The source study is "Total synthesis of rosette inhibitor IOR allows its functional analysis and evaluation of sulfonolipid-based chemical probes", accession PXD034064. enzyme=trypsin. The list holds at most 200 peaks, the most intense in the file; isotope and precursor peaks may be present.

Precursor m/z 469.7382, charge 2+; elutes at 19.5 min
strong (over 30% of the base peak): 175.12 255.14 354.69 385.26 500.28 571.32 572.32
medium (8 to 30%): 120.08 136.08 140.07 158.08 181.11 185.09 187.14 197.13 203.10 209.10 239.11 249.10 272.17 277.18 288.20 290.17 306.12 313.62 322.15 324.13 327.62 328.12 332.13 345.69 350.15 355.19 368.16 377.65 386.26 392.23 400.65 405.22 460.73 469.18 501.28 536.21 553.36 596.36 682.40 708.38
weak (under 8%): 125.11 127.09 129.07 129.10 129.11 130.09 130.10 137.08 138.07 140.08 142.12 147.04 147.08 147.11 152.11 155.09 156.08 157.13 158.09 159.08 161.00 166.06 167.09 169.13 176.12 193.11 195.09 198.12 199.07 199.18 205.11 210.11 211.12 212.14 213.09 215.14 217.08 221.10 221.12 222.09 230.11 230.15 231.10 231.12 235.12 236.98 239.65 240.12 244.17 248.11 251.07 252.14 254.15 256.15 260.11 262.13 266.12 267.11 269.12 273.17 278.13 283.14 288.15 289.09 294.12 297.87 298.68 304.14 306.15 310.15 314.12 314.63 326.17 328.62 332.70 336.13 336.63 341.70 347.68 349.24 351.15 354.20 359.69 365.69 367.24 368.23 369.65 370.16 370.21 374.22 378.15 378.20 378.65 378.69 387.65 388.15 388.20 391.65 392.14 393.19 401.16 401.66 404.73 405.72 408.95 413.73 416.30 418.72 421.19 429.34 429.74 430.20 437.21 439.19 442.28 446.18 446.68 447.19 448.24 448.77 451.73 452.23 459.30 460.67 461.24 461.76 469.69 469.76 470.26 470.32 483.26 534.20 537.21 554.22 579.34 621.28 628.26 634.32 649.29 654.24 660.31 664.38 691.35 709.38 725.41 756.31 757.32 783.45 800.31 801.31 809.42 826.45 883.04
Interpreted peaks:
| m/z | ion |
|---|---|
| 175.12 | y1+ |
| 272.17 | y2+ |
| 385.26 | y3+ |
| 500.28 | y4+ |
| 571.32 | y5+ |
| 708.38 | y6+ |
| 354.69 | y6++ |
| 809.42 | y7+ |
| 405.22 | y7++ |
| 231.10 | b2+ |
| 368.16 | b3+ |
| 554.22 | b5+ |
| 158.09 | y1-NH3+ |
| 255.14 | y2-NH3+ |
| 367.24 | y3-H2O+ |
| 368.23 | y3-NH3+ |
| 483.26 | y4-NH3+ |
| 691.35 | y6-NH3+ |
| 345.69 | y6-H2O++ |
| 213.09 | b2-H2O+ |
| 350.15 | b3-H2O+ |
| 421.19 | b4-H2O+ |
| 536.21 | b5-H2O+ |
| 649.29 | b6-H2O+ |
| 203.10 | a2+ |
| 460.73 | precursor-H2O++ |
| 181.11 | HA-CO internal |
| 209.10 | HA internal |
| 211.12 | TH-CO internal |
| 221.10 | TH-H2O internal |
| 239.11 | TH internal |
| 310.15 | THA internal |
| 324.13 | HAD internal |
| 326.17 | DLP internal |
| 437.21 | HADL internal |
| 176.12 | y1+ isotope |
| 210.11 | HA internal isotope |
| 240.12 | TH internal isotope |
| 256.15 | y2-NH3+ isotope |
| 273.17 | y2+ isotope |
| 351.15 | b3-H2O+ isotope |
| 355.19 | y6++ isotope |
| 386.26 | y3+ isotope |
| 405.72 | y7++ isotope |
| 501.28 | y4+ isotope |
| 537.21 | b5-H2O+ isotope |
| 572.32 | y5+ isotope |
| 709.38 | y6+ isotope |
ID: ETHADLPR (high, 99%)
Molecular formula: C39H63N13O14
Theoretical neutral mass: 937.4617 Da
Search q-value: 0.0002
Species: Salpingoeca rosetta
Measured neutral mass: 937.462 Da
Residues whose order the peaks leave open: none